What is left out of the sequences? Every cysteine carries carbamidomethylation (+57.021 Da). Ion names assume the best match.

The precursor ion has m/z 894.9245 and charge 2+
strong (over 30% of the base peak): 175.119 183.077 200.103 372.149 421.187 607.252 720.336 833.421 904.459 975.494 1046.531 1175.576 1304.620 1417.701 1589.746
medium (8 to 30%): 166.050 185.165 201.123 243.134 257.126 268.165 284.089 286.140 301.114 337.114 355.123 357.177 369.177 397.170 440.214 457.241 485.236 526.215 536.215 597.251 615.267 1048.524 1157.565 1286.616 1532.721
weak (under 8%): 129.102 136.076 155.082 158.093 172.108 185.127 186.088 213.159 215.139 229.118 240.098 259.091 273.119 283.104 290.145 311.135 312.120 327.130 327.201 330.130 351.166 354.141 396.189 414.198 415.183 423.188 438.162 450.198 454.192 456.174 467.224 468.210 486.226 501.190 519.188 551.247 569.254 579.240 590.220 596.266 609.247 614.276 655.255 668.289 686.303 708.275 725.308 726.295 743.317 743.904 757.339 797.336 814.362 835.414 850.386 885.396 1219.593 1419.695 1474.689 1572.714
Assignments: 175.119 y1; 290.145 y2; 421.187 y3; 536.215 y4; 607.252 y5; 720.336 y6; 833.421 y7; 904.459 y8; 975.494 y9; 1046.531 y10; 1175.576 y11; 1304.620 y12; 1417.701 y13; 1532.721 y14; 1589.746 y15; 200.103 b2; 257.126 b3; 372.149 b4; 485.236 b5; 614.276 b6; 743.317 b7; 814.362 b8; 885.396 b9; 158.093 y1-NH3; 273.119 y2-NH3; 519.188 y4-NH3; 590.220 y5-NH3; 1157.565 y11-H2O; 1286.616 y12-H2O; 1572.714 y15-NH3; 183.077 b2-NH3; 240.098 b3-NH3; 354.141 b4-H2O; 355.123 b4-NH3; 467.224 b5-H2O; 468.210 b5-NH3; 596.266 b6-H2O; 597.251 b6-NH3; 725.308 b7-H2O; 726.295 b7-NH3; 797.336 b8-NH3; 172.108 a2; 457.241 a5; 185.127 internal AL; 186.088 internal QG; 201.123 internal DL-CO; 215.139 internal LE-CO; 229.118 internal DL; 243.134 internal LE; 259.091 internal EE; 286.140 internal GDL; 301.114 internal QGD; 312.120 internal EEA-H2O; 327.201 internal AAAL; 330.130 internal EEA; 414.198 internal QGDL; 415.183 internal GDLE
Shortlist: {"AQGDLEEAAALLADMDR": "99%"}
Modified residues: none
Theoretical neutral mass: 1787.8360 Da
Bond coverage: 15 of 16
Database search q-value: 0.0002
Observed mass: 1787.834 Da

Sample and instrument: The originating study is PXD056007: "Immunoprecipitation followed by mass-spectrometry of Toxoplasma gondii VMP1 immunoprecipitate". Sample organism: Toxoplasma gondii RH. Sample conditions: strain: RH TIR1; material: tachyzoites grown in human foreskin fibroblasts; genotype: VMP1 auxin-inducible degron, HA-tagged; treatment: no auxin (IAA); time: 48 h post-infection; extract: anti-HA immunoprecipitate. Protease for the digest: trypsin. MS instrument: Q Exactive HF | fragmentation: HCD.